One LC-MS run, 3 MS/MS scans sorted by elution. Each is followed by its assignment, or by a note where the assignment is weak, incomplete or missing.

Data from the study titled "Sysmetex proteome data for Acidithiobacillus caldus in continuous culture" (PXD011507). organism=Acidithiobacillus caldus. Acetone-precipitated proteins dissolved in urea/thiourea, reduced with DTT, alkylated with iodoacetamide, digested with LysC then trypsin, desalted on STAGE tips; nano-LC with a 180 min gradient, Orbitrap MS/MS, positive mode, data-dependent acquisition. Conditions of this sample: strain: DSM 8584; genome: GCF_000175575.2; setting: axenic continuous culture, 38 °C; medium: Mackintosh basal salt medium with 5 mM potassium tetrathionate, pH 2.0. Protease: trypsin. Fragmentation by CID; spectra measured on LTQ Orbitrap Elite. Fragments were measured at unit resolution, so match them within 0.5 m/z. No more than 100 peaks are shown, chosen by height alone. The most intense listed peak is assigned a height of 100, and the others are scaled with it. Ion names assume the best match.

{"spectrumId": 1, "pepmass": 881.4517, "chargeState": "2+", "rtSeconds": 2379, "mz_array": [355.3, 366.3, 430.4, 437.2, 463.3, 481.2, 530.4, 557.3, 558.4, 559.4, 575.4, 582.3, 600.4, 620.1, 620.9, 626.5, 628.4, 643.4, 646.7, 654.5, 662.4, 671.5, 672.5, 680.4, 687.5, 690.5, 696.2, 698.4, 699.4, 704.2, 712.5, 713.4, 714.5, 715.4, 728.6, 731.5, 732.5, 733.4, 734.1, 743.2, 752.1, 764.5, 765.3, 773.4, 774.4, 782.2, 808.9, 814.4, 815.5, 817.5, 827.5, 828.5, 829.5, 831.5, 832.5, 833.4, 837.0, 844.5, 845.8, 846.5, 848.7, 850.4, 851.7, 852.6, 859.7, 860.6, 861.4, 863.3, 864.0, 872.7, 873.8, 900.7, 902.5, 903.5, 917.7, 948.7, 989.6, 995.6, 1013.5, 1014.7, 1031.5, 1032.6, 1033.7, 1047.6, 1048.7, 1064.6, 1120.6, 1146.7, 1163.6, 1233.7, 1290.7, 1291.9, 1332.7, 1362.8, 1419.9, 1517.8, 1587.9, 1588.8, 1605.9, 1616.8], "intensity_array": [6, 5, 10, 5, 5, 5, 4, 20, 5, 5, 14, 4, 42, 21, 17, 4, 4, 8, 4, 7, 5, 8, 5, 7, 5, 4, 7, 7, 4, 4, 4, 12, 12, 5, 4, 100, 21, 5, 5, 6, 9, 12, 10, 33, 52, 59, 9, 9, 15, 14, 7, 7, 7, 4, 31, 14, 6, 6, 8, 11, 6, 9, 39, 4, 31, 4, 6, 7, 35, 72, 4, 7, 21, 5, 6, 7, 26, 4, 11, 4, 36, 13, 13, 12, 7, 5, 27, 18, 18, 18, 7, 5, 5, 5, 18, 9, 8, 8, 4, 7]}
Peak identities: 430.4 y3, 437.2 b6-H2O, 559.4 y4, 654.5 y12^2+, 680.4 b9-H2O, 698.4 b9, 713.4 y6-H2O, 731.5 y6, 732.5 y6 M+1, 782.2 y15^2+, 817.5 y16^2+ or a10, 827.5 b10-H2O, 846.5 y7, 872.7 prec-H2O^2+, 1013.5 b12-H2O, 1014.7 b12-H2O M+1, 1031.5 b12, 1032.6 b12 M+1, 1047.6 y9-NH3, 1048.7 y9-NH3 M+1, 1064.6 y9, 1146.7 y10-NH3, 1163.6 y10, 1233.7 y11-NH3, 1290.7 y12-NH3, 1291.9 y12-NH3 M+1, 1332.7 b15, 1587.9 b17, 1588.8 b17 M+1, 1616.8 y16-NH3
Candidate: AGAPGTGSVFADTAEVRR
ID confidence: high
Other possibilities: n/a
Protein: DNA-directed RNA polymerase subunit beta' (rpoC, A0A1E7YXM4); Location: 518-535

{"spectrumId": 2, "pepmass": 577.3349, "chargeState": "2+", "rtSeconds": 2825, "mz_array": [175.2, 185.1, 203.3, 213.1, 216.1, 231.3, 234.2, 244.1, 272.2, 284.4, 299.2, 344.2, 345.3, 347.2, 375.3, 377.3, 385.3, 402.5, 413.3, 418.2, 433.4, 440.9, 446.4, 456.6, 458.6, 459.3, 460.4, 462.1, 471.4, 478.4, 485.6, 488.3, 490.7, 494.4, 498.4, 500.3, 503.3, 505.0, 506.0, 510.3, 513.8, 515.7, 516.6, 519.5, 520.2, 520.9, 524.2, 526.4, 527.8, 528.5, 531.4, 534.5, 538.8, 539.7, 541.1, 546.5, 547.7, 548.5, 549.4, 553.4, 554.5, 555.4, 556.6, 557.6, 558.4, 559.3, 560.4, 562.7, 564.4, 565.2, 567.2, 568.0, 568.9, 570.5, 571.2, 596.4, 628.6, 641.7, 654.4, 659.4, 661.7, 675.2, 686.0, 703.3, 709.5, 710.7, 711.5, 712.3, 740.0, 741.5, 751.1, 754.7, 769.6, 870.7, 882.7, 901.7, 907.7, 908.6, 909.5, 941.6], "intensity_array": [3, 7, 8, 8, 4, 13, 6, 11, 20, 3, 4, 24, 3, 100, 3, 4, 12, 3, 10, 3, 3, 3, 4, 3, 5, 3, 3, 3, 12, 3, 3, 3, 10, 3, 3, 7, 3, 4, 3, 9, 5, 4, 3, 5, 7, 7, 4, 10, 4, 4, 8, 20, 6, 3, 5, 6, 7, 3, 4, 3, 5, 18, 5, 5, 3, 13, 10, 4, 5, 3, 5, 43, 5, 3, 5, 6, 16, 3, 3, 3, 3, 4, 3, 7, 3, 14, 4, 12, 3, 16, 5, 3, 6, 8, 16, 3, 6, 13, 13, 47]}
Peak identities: 175.2 y1, 185.1 b2, 385.3 y3, 413.3 b4, 555.4 y5, 556.6 y5 M+1, 568.0 prec-H2O^2+, 712.3 b7, 741.5 y7
Candidate: LAEVEGIGPIR
ID confidence: low
Other possibilities: n/a

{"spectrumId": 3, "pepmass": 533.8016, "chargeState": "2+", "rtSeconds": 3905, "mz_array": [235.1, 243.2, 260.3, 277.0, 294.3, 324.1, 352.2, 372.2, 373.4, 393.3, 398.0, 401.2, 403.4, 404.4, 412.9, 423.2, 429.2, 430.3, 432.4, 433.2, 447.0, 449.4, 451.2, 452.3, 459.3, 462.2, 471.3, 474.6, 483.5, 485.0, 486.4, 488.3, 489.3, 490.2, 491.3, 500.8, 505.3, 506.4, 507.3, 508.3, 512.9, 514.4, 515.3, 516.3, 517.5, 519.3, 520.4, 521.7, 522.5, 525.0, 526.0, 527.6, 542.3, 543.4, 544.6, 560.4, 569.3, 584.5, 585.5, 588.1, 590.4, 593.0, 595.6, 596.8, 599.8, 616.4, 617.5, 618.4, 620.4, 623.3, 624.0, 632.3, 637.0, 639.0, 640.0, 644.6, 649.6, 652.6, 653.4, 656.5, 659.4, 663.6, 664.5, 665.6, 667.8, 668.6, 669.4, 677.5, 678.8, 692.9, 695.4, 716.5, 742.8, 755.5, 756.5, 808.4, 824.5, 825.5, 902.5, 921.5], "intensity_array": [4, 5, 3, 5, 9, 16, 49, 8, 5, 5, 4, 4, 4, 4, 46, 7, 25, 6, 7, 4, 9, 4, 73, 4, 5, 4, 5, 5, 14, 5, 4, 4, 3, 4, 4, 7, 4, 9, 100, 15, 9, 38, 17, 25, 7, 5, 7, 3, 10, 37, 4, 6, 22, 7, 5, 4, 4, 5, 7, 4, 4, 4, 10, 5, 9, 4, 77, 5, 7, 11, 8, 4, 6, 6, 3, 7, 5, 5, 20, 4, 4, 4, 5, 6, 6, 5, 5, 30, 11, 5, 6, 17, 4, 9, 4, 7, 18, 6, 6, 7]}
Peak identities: 243.2 b2, 294.3 y2, 372.2 b3-H2O, 393.3 y3, 412.9 y7^2+, 429.2 b4-H2O, 430.3 b4-H2O M+1, 507.3 y4, 508.3 y4 M+1, 525.0 prec-H2O^2+, 542.3 b5-H2O, 543.4 b5-H2O M+1, 560.4 b5, 620.4 y5, 656.5 b6-H2O, 677.5 y6, 755.5 b7-H2O, 824.5 y7, 825.5 y7 M+1, 902.5 b8-H2O
Candidate: ELFGINVFK
ID confidence: fairly high
Other possibilities: EIFGINVFK, very low
The sequence fits with Ile and with Leu.